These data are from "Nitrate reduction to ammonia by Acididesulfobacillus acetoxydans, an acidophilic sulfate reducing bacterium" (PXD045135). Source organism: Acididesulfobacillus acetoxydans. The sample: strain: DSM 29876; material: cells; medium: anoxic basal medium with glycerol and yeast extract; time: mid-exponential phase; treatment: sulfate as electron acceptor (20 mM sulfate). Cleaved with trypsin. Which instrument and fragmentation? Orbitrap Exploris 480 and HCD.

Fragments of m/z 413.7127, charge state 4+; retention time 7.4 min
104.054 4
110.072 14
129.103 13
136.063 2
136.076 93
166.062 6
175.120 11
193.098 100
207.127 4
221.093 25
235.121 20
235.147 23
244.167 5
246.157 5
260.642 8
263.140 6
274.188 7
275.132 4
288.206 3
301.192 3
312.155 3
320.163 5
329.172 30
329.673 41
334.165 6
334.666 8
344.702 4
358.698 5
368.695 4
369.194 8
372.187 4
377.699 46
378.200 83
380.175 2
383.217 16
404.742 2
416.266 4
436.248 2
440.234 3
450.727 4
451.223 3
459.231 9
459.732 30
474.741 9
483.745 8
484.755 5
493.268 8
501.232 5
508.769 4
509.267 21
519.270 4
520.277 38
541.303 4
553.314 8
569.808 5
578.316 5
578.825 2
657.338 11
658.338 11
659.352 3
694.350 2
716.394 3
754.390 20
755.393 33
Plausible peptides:
1. VRPEPHYSAPQENK (confidence 0.90)
Molecular formula: C72H110N22O23 | Calculated monoisotopic mass: 1650.8114 Da | Precursor mass error: +6.2 ppm | Explained intensity: 17% | Backbone bonds with an ion: 4 of 13 | Taxon: Acididesulfobacillus acetoxydans | Observed mass: 1650.822 Da | Order taken from the database: V1-H6, P10-K14
Peaks accounted for:
716.394 → b6
358.698 → b6++
440.234 → b7++
483.745 → b8++
519.270 → b9++
129.103 → y1-H2O
474.741 → b8-H2O++
110.072 → H immonium
136.076 → Y immonium